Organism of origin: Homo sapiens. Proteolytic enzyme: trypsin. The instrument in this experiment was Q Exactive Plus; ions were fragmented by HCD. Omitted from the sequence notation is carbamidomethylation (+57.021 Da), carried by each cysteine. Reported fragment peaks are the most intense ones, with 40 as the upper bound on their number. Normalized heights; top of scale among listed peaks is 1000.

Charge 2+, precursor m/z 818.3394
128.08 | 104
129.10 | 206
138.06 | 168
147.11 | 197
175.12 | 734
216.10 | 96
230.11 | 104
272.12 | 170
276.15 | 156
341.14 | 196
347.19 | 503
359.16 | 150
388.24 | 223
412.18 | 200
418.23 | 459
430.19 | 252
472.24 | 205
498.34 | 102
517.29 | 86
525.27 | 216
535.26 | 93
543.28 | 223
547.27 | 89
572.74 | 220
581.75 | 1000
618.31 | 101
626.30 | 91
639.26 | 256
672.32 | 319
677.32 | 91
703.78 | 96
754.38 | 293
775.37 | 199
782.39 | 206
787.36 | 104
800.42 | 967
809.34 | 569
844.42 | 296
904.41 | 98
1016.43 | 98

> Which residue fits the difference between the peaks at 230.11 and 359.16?
Observed difference: 129.05. Matching residue: glutamate (E). Residue mass: 129.04.

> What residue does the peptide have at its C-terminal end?
Arginine, written R.

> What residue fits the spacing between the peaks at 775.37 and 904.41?
For a gap of 129.04, the match is glutamate (E), with residue mass 129.04.

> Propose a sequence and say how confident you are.
AGTEDEEEEEEGRR - very strong, 99%

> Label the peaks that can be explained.
* 175.12 = y1
* 388.24 = y3
* 517.29 = y4
* 775.37 = y6
* 904.41 = y7
* 581.75 = y9 2+
* 639.26 = y10 2+
* 703.78 = y11 2+
* 230.11 = b3
* 359.16 = b4
* 1016.43 = y8-NH3
* 572.74 = y9-H2O 2+
* 341.14 = b4-H2O
* 809.34 = precursor-H2O 2+

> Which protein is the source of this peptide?
Proteasome assembly chaperone 1 (PSMG1, O95456), residues 16 to 29.

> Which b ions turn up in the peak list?
b3 and b4.